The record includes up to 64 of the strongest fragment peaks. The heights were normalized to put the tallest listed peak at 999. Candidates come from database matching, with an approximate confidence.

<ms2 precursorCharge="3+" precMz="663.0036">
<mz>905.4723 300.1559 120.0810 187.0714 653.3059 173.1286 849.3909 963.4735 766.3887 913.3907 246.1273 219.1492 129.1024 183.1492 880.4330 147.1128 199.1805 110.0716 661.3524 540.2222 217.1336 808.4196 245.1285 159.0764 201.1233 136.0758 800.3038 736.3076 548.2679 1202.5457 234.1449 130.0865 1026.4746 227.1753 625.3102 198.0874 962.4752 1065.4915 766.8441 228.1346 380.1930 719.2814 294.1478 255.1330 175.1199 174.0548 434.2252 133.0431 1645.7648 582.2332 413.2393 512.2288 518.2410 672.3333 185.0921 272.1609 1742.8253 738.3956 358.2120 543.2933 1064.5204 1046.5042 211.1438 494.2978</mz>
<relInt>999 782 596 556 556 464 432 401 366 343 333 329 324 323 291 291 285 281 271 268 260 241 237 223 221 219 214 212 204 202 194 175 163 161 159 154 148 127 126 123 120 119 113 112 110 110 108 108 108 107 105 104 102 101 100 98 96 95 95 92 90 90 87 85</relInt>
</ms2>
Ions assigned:
| m/z | ion |
|---|---|
| 110.0716 | imm H |
| 120.0810 | imm F |
| 129.1024 | y1-H2O |
| 130.0865 | y1-NH3 |
| 133.0431 | a1 |
| 147.1128 | y1 |
| 199.1805 | LI-CO internal |
| 217.1336 | PF-CO internal |
| 227.1753 | LI internal |
| 228.1346 | IN internal |
| 234.1449 | y2 |
| 245.1285 | PF internal |
| 246.1273 | a2 |
| 300.1559 | TTP internal |
| 358.2120 | PFL internal |
| 380.1930 | IEH internal |
| 434.2252 | y4 |
| 512.2288 | a4 |
| 540.2222 | b4 |
| 543.2933 | PFLNA internal |
| 548.2679 | y5 |
| 625.3102 | a5 |
| 653.3059 | b5 |
| 661.3524 | y6 |
| 672.3333 | PFLNAE internal |
| 738.3956 | a6 |
| 766.3887 | b6 |
| 808.4196 | y7 |
| 880.4330 | b7 |
| 905.4723 | y8 |
| 963.4735 | b8-H2O |
| 1064.5204 | b9-H2O |
Possible identities:
1. C[Carbamidomethyl]IEHLINTTPFLNAESK [0.99]
Modifications: carbamidomethylation on C1 | Molecular formula: C87H139N23O28S | Mass error: +0.5 ppm | Intensity explained: 59% | Stretches of unproven order: C1-H4, A14-E15

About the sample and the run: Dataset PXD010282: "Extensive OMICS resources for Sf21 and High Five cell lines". The study covers Spodoptera frugiperda and Trichoplusia ni. Sample conditions: strain: Sf21; material: cells; extract: tryptic peptides, high pH reversed-phase prefractionated; method: MaxQuant Andromeda peak list, HCD FTMS. Proteins were subjected to digestion with trypsin. Fragment peaks have been charge-reduced to 1+ wherever their charge could be determined.